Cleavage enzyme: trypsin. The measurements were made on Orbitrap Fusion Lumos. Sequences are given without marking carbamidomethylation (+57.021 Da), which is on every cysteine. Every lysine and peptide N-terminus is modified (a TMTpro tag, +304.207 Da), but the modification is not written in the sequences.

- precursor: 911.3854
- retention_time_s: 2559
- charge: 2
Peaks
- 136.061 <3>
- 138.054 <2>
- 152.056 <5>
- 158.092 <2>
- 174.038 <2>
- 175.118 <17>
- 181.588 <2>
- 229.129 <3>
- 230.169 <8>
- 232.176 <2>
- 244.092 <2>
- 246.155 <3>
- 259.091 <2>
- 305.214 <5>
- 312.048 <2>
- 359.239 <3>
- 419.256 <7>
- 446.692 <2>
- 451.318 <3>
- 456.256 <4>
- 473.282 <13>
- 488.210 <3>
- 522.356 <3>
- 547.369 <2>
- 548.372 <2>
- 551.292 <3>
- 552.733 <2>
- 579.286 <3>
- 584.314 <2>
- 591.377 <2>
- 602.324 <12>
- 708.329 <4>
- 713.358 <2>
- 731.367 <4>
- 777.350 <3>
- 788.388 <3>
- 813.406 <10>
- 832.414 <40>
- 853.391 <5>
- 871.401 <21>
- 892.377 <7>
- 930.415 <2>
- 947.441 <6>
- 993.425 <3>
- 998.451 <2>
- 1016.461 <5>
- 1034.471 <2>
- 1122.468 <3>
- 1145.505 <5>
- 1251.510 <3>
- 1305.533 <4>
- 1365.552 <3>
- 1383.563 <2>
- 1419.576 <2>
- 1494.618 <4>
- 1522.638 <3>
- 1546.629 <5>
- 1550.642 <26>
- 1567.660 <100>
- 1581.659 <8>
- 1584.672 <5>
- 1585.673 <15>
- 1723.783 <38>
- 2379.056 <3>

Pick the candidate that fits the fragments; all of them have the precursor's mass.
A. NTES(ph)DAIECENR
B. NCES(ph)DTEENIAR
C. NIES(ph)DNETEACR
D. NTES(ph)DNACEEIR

NCES(ph)DTEENIAR, labeled B. Match counts for b and y ions: 2 for A, 11 for B, 2 for C and 3 for D.

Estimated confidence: 0.99
Peak assignments:
mz,ion
158.092,y(1)-NH3
175.118,y(1)
229.129,y(2)-NH3
246.155,y(2)
305.214,whole tag
359.239,y(3)
419.256,b(1)
456.256,y(4)-NH3
473.282,y(4)
551.292,a(2)
579.286,b(2)
584.314,y(5)-H2O
602.324,y(5)
708.329,b(3)
713.358,y(6)-H2O
731.367,y(6)
777.350,b(4)-H3PO4
832.414,y(7)
892.377,b(5)-H3PO4
930.415,y(8)-NH3
947.441,y(8)
993.425,b(6)-H3PO4
1016.461,y(9)-H3PO4
1122.468,b(7)-H3PO4
1145.505,y(10)-H3PO4
1251.510,b(8)-H3PO4
1305.533,y(11)-H3PO4
1365.552,b(9)-H3PO4